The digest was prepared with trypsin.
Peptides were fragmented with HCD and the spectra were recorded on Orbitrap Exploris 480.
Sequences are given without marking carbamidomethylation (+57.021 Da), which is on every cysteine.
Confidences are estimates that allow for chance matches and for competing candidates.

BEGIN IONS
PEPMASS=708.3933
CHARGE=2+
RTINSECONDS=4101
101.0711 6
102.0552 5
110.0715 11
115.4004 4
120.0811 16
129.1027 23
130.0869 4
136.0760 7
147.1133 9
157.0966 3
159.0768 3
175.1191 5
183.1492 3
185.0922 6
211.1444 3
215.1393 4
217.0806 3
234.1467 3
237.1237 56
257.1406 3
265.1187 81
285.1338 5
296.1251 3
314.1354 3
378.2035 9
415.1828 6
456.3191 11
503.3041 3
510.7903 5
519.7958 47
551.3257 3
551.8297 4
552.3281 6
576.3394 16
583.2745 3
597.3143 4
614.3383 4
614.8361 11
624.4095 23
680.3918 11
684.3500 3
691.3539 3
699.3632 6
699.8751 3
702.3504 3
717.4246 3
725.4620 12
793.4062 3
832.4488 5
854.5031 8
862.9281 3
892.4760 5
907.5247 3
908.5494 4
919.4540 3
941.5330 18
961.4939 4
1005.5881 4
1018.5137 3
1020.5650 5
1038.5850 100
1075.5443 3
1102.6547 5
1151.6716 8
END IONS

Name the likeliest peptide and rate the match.
TYLPSETPAPLVK, probability 0.99

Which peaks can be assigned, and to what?
immonium E	102.06
y1-18	129.10
y1-17	130.09
immonium Y	136.08
y1	147.11
int. PS-28	157.10
int. LP-28	183.15
int. PS	185.09
int. LP	211.14
int. SE	217.08
a2	237.12
b2	265.12
int. PSE-18	296.13
int. PSE	314.14
b3	378.20
int. PSET	415.18
y4	456.32
y10-18^2	510.79
y10^2	519.80
y11^2	576.34
int. PSETPA	583.27
y6	624.41
precursor-17^2	699.88
y7	725.46
y8	854.50
y9	941.53
y10	1038.59
y11	1151.67